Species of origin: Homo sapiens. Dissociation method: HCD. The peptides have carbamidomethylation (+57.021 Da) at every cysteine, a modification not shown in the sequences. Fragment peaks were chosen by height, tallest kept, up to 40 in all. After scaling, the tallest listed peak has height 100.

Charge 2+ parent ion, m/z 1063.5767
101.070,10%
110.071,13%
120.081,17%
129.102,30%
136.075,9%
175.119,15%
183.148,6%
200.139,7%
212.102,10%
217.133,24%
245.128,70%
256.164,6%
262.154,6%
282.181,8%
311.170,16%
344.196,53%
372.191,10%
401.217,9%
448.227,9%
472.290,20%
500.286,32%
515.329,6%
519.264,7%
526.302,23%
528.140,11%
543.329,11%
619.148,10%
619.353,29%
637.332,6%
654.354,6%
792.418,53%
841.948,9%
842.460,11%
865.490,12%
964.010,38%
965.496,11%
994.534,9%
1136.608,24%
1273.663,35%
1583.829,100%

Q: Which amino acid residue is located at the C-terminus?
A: That is arginine (R).

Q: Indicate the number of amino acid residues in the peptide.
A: The peptide has 19 residues.

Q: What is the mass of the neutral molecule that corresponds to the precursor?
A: M = (m/z − 1.00728) × 2 = 2125.139 Da.

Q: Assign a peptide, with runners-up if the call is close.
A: AKPFVPNVHAAEFVPSFLR, probability 0.99

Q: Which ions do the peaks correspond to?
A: y1 175.119, y5 619.353, y7 865.490, y8 994.534, y10 1136.608, y11 1273.663, y11^2 637.332, y14 1583.829, y14^2 792.418, y15^2 841.948, y17^2 964.010, b2 200.139, b5 543.329, b5-NH3 526.302, a5 515.329, int(PN) 212.102, int(PF-CO) 217.133, int(PF) 245.128, int(VPN) 311.170, int(PFV) 344.196, int(PNVH) 448.227, int(KPFV) 472.290, int(PNVHA) 519.264, int(PFVPNV) 654.354, immonium H 110.071, immonium F 120.081